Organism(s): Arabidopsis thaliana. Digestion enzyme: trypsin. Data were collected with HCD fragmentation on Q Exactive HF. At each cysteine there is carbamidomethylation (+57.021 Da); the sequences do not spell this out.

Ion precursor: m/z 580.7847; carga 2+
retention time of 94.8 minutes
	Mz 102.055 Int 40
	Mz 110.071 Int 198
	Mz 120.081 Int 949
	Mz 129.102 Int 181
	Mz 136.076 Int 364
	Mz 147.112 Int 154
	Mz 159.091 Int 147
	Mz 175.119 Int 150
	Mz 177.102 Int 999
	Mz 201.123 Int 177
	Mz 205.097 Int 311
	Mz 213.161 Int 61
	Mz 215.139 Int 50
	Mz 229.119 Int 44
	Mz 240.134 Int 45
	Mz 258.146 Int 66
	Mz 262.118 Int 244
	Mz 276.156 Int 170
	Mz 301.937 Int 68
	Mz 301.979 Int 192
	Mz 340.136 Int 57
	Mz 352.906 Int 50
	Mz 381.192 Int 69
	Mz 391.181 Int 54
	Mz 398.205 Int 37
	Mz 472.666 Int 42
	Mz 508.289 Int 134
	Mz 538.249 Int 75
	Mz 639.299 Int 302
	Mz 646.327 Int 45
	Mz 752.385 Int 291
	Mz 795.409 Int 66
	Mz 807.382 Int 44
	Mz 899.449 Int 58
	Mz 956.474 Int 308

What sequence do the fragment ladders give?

Precursor m/z 580.7847, charge 2+, neutral mass 1159.555 Da.

Take water plus a proton (19.018) as the start and read the y series from the C-terminus:
y1 147.112: +128.094 = K
y2 276.156: +129.044 = E
y3 391.181: +115.025 = D
y4 538.249: +147.068 = F
y5 639.299: +101.050 = T
y6 752.385: +113.086 = L/I
y7 899.449: +147.064 = F
y8 956.474: +57.025 = G
Beyond the last y ion, up to the whole peptide (MH+): 204.09 = possibly F + G

b ions in order from the N-terminus, measured from a proton (1.007):
b2 205.097: +204.090 = possibly F + G
b3 262.118: +57.021 = G

These singly charged ions give only part of the sequence: <gap 204.090>GFLTFDEK. L stands for leucine or isoleucine, which have the same mass.

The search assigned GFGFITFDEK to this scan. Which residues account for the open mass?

204.090 Da is GF, whose residues add up to 204.090.
Peptide mass: 1159.555 Da (calculated).

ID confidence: 0.99
Marked peaks: imm E = 102.055 | imm F = 120.081 | y1-H2O = 129.102 | y1 = 147.112 | a2 = 177.102 | b2 = 205.097 | int(IT) = 215.139 | y2-H2O = 258.146 | b3 = 262.118 | y2 = 276.156 | y3 = 391.181 | y4 = 538.249 | y5 = 639.299 | y6 = 752.385 | y7 = 899.449 | y8 = 956.474